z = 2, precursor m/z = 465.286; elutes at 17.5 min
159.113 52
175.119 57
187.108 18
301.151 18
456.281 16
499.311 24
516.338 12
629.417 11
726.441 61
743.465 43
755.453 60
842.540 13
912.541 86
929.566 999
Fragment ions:
159.113,a2
175.119,y1
187.108,b2
301.151,b3
456.281,parent-H2O^2
499.311,y4-NH3
516.338,y4
629.417,y5
726.441,y6-NH3
743.465,y6
755.453,b7
842.540,y7
929.566,parent
Possible sequences:
1. SVNIGRKR (secure, 99%)
PTMs: none
Monoisotopic mass: 928.5566 Da
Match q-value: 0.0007
Measured neutral mass: 928.557 Da
Residues the ladder does not order: G5-K7

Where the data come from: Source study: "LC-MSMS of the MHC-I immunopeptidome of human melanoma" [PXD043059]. Derived from Homo sapiens. Sample details: extract: MHC class I immunoprecipitated peptides. Digestion: none; peptides measured without protease treatment. The instrument in this experiment was orbitrap.